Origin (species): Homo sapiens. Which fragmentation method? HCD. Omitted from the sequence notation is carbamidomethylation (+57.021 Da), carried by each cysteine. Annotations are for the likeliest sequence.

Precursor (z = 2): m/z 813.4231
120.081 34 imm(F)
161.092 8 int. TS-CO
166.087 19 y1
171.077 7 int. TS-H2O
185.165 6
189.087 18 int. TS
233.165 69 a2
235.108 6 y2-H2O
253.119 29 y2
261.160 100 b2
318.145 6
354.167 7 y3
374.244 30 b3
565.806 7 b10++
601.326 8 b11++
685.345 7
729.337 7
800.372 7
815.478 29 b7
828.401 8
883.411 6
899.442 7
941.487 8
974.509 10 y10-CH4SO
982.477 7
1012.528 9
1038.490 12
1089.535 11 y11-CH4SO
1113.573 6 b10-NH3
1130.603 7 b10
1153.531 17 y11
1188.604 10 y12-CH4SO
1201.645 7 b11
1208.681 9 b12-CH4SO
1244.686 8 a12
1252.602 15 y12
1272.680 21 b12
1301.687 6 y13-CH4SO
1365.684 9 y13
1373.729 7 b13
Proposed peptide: LFIVDARPAM[+15.9949]AATSF [99%]
PTMs: oxidation on M10 | Formula: C74H116N18O21S | Calculated mass: 1624.8283 Da | Bonds covered: 9 of 14